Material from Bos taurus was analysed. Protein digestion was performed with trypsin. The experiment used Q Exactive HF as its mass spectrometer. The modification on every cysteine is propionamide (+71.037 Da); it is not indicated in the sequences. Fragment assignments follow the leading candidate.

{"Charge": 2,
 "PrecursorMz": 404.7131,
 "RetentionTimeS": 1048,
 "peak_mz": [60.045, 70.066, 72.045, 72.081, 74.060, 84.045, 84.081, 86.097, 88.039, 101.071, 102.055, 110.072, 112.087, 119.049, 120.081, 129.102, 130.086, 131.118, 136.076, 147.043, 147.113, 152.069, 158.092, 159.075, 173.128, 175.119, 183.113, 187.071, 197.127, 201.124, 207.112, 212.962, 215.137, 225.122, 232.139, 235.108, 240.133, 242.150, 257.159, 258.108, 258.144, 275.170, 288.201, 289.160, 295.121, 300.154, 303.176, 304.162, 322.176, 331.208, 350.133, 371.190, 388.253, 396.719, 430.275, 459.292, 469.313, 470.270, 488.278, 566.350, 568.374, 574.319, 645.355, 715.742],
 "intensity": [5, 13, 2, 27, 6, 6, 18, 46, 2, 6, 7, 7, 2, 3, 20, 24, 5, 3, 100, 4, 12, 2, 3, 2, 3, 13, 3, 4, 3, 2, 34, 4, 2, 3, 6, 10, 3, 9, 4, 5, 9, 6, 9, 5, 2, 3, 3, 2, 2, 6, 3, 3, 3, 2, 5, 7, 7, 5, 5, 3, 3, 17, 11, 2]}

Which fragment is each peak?
147.113 y1+, 275.170 y2+, 388.253 y3+, 459.292 y4+, 574.319 y5+, 645.355 y6+, 235.108 b2+, 350.133 b3+, 129.102 y1-H2O+, 130.086 y1-NH3+, 257.159 y2-H2O+, 258.144 y2-NH3+, 207.112 a2+, 159.075 int(AD-CO), 187.071 int(AD), 242.150 int(LQ), 258.108 int(ADA), 300.154 int(DAL), 371.190 int(ADAL), 84.045 immonium Q-NH3, 84.081 immonium K-NH3, 86.097 immonium L/I, 88.039 immonium D, 101.071 immonium Q, 136.076 immonium Y

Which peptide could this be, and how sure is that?
YADALQK (confident, 99%)